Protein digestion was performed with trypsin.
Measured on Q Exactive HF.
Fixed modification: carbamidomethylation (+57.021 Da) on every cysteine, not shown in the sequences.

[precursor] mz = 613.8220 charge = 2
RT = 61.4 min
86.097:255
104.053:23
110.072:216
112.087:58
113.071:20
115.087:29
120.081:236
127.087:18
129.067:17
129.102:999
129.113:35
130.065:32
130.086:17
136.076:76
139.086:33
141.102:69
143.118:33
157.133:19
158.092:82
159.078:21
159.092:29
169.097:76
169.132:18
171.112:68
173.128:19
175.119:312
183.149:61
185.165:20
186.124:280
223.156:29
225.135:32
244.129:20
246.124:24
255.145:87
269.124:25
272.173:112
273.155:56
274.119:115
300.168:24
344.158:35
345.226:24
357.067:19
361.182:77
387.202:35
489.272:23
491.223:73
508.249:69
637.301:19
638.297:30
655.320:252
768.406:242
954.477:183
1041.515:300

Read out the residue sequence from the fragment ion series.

The precursor ion at m/z 613.8220 carries charge 2+, so its neutral mass is 1225.629 Da.

In the y series, reading runs from the C-terminus and begins at water plus a proton (19.018):
y1 175.119: +156.101 = R
y? 361.182: +186.063 = a gap that may be W, or A + D, or E + G (this step gives no order)
y? 508.249: +147.067 = F
y? 655.320: +147.071 = F
y? 768.406: +113.086 = L/I
y? 954.477: +186.071 = W
y? 1041.515: +87.038 = S
Delta mass, final y ion to intact peptide (MH+): 185.12 = a gap that may be G + K (this step gives no order)

Beginning at a proton (1.007), read the b ions from the N-terminus:
b2 186.124: +185.117 = a gap that may be G + K (this step gives no order)
b3 273.155: +87.031 = S

Combined: [gap 185.117]SWLFF[gap 186.063]R. These steps give only the mass of each gap. I and L are not distinguished.

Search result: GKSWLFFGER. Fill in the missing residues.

185.117: GK, 185.116 by calculation
186.063: GE, 186.064 by calculation
Peptide mass: 1225.624 Da (calculated).

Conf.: 0.99
Fragment ions: imm(L/I) at 86.097, imm(R-NH3) at 112.087, imm(F) at 120.081, imm(R) at 129.113, y1-NH3+ at 158.092, imm(W) at 159.092, b2-NH3+ at 169.097, y1+ at 175.119, b2+ at 186.124, internal SW-CO at 246.124, b3-H2O+ at 255.145, internal WL-CO at 272.173, b3+ at 273.155, internal SW at 274.119, internal WL at 300.168, y3-NH3+ at 344.158, y3+ at 361.182, internal SWL at 387.202, y4-NH3+ at 491.223, y4+ at 508.249, y5-NH3+ at 638.297, y5+ at 655.320, y6+ at 768.406, y7+ at 954.477, y8+ at 1041.515